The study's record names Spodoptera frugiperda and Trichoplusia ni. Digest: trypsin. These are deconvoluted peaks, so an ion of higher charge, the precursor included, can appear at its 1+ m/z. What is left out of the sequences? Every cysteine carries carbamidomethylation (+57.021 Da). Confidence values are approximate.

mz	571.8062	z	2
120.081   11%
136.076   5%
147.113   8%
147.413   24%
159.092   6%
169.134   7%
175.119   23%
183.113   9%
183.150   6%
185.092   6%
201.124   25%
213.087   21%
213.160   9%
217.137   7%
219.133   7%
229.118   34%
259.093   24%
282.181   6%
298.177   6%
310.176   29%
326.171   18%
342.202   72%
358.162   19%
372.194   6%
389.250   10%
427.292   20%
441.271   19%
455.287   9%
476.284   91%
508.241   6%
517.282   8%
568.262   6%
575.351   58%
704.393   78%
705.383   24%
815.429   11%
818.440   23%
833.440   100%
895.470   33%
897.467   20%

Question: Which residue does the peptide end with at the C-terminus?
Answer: Arginine (R)

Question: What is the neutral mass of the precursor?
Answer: 1141.598 Da, i.e. (m/z − 1.00728) × 2.

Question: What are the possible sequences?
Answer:
1. (pyro)-QVVEEVSTLR: confident

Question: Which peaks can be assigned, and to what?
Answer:
175.12  y1
389.25  y3
476.28  y4
575.35  y5
704.39  y6
833.44  y7
310.18  b3
568.26  b5
815.43  y7-H2O
183.11  a2
282.18  a3
201.12  int VE-CO
229.12  int VE
259.09  int EE
358.16  int VEE